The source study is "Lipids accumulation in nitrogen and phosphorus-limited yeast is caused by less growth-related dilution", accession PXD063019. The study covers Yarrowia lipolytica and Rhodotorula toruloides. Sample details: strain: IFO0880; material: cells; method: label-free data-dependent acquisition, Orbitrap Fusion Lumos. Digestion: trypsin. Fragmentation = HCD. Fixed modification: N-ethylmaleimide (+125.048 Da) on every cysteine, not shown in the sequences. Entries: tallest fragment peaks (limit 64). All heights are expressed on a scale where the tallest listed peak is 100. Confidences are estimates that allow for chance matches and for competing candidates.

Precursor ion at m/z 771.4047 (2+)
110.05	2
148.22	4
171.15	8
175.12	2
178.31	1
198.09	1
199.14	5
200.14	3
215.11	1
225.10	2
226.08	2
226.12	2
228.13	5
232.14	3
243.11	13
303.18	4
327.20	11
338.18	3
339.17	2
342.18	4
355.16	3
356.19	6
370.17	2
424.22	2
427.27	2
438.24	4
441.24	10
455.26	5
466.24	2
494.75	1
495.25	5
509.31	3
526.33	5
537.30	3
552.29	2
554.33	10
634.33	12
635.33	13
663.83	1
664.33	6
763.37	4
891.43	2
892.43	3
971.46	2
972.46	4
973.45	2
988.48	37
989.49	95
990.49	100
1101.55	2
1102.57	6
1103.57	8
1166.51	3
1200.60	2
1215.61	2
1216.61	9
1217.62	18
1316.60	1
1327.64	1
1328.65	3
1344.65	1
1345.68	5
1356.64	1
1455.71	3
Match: VVQNLPQEPAYAGR [0.99]
Modified residues: none
Elemental formula: C68H108N20O21
Theoretical neutral mass: 1540.7998 Da
Error: -3.2 ppm
Matched intensity: 30%
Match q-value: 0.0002
Measured neutral mass: 1540.795 Da
Order not fixed by the main ion series: P9-A10
Annotated peaks:
- y(9), 988.48
- y(6), 634.33
- b(3), 327.20
- b(4), 441.24
- b(5), 554.33
- a(2), 171.15
- internal QNL, 356.19
- b(2), 199.14
- internal VQNL, 455.26
- a(5), 526.33
- y(7), 763.37
- y(3), 303.18
- internal VQN, 342.18
- internal PQE, 355.16
- b(5)-NH3, 537.30
- y(2), 232.14
- y(4), 466.24
- y(1), 175.12
- y(11), 1215.61
- b(4)-NH3, 424.22
- y(8), 891.43
- y(9)-NH3, 971.46
- y(10), 1101.55
- y(12)-NH3++, 663.83
- y(9)++, 494.75
- y(2)-NH3, 215.11